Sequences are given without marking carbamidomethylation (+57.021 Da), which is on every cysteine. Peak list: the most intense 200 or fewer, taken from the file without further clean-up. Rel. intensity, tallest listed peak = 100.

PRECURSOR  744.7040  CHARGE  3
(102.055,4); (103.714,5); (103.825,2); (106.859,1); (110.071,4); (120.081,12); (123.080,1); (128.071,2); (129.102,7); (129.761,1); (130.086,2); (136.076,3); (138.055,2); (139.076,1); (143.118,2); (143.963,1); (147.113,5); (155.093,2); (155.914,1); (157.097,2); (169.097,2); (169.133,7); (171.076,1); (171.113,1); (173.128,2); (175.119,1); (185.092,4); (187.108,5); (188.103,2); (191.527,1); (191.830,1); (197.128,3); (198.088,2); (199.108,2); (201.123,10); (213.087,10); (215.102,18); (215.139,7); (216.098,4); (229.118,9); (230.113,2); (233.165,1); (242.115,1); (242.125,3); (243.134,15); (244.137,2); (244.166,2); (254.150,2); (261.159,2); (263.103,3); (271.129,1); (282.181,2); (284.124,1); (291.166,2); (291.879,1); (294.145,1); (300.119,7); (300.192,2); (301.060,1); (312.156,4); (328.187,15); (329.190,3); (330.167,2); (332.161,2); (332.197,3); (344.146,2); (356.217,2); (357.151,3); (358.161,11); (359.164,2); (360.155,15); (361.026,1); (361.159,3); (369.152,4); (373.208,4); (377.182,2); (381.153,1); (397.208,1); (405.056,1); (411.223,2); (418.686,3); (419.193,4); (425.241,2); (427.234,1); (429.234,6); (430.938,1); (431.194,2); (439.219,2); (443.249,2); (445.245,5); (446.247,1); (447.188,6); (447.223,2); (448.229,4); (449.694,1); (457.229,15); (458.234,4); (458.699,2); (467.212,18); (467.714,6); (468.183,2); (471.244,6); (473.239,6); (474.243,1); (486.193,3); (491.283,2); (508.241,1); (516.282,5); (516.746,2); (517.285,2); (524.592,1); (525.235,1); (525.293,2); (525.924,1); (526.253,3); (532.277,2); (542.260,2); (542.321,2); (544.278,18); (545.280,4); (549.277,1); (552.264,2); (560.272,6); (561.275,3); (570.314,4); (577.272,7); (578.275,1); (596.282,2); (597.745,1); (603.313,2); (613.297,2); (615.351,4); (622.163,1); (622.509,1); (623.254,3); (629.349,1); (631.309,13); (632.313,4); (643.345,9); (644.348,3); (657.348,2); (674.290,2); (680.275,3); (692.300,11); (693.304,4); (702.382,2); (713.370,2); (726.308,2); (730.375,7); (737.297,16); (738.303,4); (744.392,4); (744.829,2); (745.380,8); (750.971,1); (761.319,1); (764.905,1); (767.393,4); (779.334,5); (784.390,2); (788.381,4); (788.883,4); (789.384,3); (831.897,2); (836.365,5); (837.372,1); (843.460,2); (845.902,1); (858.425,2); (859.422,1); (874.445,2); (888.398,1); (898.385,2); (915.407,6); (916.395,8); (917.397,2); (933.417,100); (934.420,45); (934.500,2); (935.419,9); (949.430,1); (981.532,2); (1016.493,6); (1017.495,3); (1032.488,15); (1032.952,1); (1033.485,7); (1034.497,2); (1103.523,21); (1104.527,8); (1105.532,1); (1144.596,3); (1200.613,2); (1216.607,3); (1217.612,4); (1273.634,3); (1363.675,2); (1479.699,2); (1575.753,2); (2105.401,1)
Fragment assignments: 933.417 y9, 934.420 y9 isotope, 1103.523 y11, 215.102 b2, 467.212 y9^2, 544.278 int PDFLA, 737.297 y7, 328.187 b3, 243.134 int LE, 457.229 b4, 360.155 int PDF, 1032.488 y10, 120.081 imm. F, 358.161 int DLE, 201.123 int IS, 213.087 int PD, 935.419 y9 2nd isotope, 643.345 int PDFLAV, 229.118 int DL, 1104.527 y11 isotope, 916.395 y9-NH3, 577.272 int PVGGHE, 1033.485 y10 isotope, 129.102 int VG-CO, 169.133 int VP-CO, 215.139 int LE-CO, 300.119 int SPD, 915.407 y9-H2O, 429.234 a4, 447.188 int SPDF, 471.244 int DLEI, 473.239 int PDFL, 1016.493 b9, 467.714 y9^2 isotope, 187.108 a2, 836.365 y8, 788.381 y15^2, 545.280 int PDFLA isotope, 185.092 int SP, 1217.612 y12 isotope, 110.071 imm. H, 369.152 y7^2, 312.156 int EIS-H2O, 570.314 b5, 788.883 y15^2 isotope, 738.303 y7 isotope, 458.234 b4 isotope, 448.229 int PVGGH, 102.055 imm. E, 486.193 y4, 623.254 y5, 680.275 y6, 197.128 int VP, 361.159 int PDF isotope, 644.348 int PDFLAV isotope, 357.151 y3, 1216.607 y12, 418.686 y8^2, 789.384 y15^2 2nd isotope, 263.103 int DF, 329.190 b3 isotope, 332.197 int FLA, 1017.495 b9 isotope, 356.217 int LEI, 1034.497 y10 2nd isotope, 300.192 a3, 330.167 int EIS, 1363.675 y13, 917.397 y9-NH3 isotope, 443.249 int LEIS, 143.118 int AV-CO, 261.159 int FL, 439.219 b4-H2O, 831.897 y16^2, 244.137 int LE isotope, 542.321 a5, 1575.753 y15, 157.097 int VG, 468.183 y4-H2O, 516.746 y10^2, 447.223 int DFLA, 359.164 int DLE isotope, 173.128 int IS-CO, 1200.613 b11, 254.150 int PVG, 458.699 y9-NH3^2, 552.264 y11^2, 657.348 b6, 1105.532 y11 2nd isotope, 837.372 y8 isotope, 171.113 int AV, 578.275 int PVGGHE isotope, 474.243 int PDFL isotope, 381.153 int HEN, 233.165 int FL-CO, 629.349 a6
Peptide matches:
1. VDLEISPDFLAVPVGGHENSH	99%
PTMs: none
Molecular formula: C99H150N26O33
Calculated monoisotopic mass: 2231.0859 Da
Error: +1.9 ppm
Matched intensity: 72%
Backbone bonds with an ion: 16 of 20
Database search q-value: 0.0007
Species: Mus musculus
Observed mass: 2231.090 Da
Order taken from the database: V1-D2, P7-D8, N19-H21

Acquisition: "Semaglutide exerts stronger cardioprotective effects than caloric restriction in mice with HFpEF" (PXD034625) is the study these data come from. Sample: Mus musculus. Conditions of this sample: material: blood plasma. Digestion protease: trypsin. Precursors were fragmented using HCD.